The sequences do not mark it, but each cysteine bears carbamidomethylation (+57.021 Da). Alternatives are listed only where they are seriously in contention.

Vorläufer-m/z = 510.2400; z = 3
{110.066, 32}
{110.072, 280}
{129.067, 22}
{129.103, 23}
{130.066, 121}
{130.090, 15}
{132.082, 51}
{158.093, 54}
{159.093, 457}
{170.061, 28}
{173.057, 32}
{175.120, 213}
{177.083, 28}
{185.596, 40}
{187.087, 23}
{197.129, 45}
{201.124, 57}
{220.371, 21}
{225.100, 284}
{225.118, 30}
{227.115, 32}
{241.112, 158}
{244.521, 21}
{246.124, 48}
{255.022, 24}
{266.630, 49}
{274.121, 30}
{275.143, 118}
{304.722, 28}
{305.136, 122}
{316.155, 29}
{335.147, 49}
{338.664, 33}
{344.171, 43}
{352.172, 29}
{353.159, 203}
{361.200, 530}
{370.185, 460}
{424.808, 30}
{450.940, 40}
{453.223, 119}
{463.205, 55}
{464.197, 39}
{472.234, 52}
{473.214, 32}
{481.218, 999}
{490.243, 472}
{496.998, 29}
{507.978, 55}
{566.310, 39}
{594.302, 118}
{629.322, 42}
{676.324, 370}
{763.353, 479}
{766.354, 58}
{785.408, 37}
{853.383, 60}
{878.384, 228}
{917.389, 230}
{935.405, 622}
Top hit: HSQQIGDSWEWR
How sure: very high, 99%
PTMs: none; Calculated monoisotopic mass: 1527.6855 Da; Precursor mass error: +8.3 ppm; Cleavages seen: 10 of 11; From protein: Ubiquitin-like-conjugating enzyme ATG10 (ATG10, Q9H0Y0); Taxon: Homo sapiens; Order not shown by the fragments: H1-S2
Fragment matches:
imm H	110.072
y1-NH3	158.093
imm W	159.093
int GD	173.057
y1	175.120
b3^2	177.083
b2	225.100
b4^2	241.112
int SW-CO	246.124
int SW	274.121
b3-H2O	335.147
y4^2	338.664
y2-NH3	344.171
b3	353.159
y2	361.200
a4	453.223
b4-H2O	463.205
y3-H2O	472.234
y3-NH3	473.214
b4	481.218
y3	490.243
a5	566.310
b5	594.302
y4	676.324
y5	763.353
b7	766.354
b8	853.383
y6	878.384
y7-H2O	917.389
y7	935.405

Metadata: The sample originates from Homo sapiens. Proteins were proteolysed with trypsin. Dissociation method: HCD.